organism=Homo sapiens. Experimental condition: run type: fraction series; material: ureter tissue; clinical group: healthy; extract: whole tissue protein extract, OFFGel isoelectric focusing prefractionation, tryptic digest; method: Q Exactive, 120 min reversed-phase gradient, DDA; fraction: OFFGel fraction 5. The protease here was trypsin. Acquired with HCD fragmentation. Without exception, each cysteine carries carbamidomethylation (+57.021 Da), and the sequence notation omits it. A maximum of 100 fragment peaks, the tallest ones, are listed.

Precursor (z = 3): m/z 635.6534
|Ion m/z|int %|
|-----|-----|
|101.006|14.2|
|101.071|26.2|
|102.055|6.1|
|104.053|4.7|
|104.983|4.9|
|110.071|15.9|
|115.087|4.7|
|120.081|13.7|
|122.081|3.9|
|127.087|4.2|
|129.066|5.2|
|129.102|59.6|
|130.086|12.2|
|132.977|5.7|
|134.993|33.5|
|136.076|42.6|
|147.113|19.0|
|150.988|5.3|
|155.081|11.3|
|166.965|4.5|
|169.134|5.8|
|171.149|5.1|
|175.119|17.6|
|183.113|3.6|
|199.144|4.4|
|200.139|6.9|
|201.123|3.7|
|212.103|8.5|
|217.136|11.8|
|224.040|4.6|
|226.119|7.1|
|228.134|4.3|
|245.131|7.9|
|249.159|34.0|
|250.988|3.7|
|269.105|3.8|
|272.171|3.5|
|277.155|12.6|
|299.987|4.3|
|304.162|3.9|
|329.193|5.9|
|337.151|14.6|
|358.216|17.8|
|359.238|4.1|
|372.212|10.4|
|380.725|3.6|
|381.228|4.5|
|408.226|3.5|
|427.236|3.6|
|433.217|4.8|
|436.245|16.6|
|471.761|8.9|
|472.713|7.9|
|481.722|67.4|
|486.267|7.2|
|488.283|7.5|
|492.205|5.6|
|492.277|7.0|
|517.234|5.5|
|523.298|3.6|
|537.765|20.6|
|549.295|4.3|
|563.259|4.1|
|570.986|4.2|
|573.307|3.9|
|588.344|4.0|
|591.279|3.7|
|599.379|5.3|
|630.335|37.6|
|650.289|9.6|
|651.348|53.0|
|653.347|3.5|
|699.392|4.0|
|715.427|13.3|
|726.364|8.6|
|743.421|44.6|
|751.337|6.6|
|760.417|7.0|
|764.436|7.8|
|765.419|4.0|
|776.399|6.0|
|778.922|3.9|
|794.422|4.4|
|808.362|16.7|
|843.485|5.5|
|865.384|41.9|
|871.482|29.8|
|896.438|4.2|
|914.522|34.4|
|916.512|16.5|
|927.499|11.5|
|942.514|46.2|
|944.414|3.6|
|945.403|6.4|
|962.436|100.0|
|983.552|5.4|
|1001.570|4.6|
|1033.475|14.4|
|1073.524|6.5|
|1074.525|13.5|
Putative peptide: TARPFGIQAPGGTSQMER with an M+1 precursor - highly likely
Backbone bonds with an ion: 12 of 17; Protein match: Synaptopodin (SYNPO, Q8N3V7); Location: 483-500; Order not fixed by the main ion series: T1-R3, P4-G6, Q15-M16
Labelled peaks:
175.12: y1
304.16: y2
563.26: y4
650.29: y5
751.34: y6
808.36: y7
865.38: y8
962.44: y9
481.72: y9^2
1033.48: y10
517.23: y10^2
329.19: b3
630.34: b6
743.42: b7
372.21: b7^2
871.48: b8
436.25: b8^2
942.51: b9
471.76: b9^2
945.40: y9-NH3
472.71: y9-H2O^2
155.08: b2-H2O
427.24: b8-H2O^2
715.43: a7
843.49: a8
914.52: a9
212.10: PGG internal
226.12: APG internal
101.07: immonium Q
102.06: immonium E
104.05: immonium M
120.08: immonium F